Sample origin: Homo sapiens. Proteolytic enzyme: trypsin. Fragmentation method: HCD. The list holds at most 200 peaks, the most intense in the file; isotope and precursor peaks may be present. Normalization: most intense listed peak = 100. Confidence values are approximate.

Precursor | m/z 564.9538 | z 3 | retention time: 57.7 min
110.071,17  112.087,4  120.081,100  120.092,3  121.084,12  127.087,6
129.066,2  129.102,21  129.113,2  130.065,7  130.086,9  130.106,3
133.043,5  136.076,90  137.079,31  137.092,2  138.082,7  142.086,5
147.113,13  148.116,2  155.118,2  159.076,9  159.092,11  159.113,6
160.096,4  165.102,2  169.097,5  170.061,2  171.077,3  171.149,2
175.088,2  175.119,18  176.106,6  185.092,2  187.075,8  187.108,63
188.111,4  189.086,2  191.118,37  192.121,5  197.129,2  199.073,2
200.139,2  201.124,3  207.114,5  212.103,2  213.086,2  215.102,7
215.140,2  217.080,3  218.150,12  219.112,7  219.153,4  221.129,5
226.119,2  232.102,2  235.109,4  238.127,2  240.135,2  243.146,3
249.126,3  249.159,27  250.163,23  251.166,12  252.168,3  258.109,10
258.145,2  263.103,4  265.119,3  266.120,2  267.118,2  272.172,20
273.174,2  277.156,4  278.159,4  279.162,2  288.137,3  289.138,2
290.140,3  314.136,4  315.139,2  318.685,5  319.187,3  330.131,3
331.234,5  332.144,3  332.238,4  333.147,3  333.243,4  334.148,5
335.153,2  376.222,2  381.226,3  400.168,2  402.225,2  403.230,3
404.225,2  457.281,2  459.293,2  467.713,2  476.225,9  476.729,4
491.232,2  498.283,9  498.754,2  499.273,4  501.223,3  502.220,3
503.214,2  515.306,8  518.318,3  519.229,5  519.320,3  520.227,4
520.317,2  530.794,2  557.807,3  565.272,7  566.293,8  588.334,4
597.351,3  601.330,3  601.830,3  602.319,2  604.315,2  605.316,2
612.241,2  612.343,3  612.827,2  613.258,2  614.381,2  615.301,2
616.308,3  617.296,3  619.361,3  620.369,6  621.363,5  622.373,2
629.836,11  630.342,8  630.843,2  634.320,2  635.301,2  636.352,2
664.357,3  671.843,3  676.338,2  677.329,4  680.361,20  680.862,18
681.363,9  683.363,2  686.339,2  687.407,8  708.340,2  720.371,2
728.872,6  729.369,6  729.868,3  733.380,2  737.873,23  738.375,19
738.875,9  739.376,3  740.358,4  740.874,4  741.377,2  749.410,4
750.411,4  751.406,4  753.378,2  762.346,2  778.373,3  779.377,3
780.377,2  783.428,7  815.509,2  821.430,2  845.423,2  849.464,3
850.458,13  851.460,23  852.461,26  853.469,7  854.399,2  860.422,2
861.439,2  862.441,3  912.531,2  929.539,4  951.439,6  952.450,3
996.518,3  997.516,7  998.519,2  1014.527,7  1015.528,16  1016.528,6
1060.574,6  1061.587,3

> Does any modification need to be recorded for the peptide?
No.

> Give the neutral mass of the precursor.
Applying (m/z − 1.00728) × 3 yields 1691.840 Da.

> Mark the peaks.
y1 (175.119), y4 (515.306), y9(2+) (557.807), y10(2+) (601.330), y11(2+) (629.836), y12(2+) (680.361), y13(2+) (737.873), b2 (219.112), y4-17 (498.283), y5-17 (597.351), y6-17 (783.428), y12-17(2+) (671.843), y13-18(2+) (728.872), a2 (191.118), imm R-17 (112.087), imm F (120.081), imm R (129.113), imm W (159.092), imm F isotope (121.084), imm W isotope (160.096), a2 isotope (192.121), y10(2+) isotope (601.830), y11(2+) isotope (630.342), y11(2+) 2nd isotope (630.843), y12(2+) isotope (680.862), y12(2+) 2nd isotope (681.363), y13-18(2+) isotope (729.369), y13-18(2+) 2nd isotope (729.868), y13(2+) isotope (738.375), y13(2+) 2nd isotope (738.875), y13(2+) 3rd isotope (739.376)

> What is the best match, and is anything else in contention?
AFDTGSSNLWVPSRR
Confidence in the match: 99%

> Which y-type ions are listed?
y1, y4, y9, y10, y11, y12 and y13.

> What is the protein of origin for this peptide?
Napsin-A (NAPSA, O96009), residues 94 to 108.

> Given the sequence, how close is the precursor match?
The m/z calculates to 564.9533, so the error is +0.9 ppm.

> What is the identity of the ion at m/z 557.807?
The annotation at m/z 557.807 is y9(2+), which stands for the last 9 residues (SNLWVPSRR), charge 2+.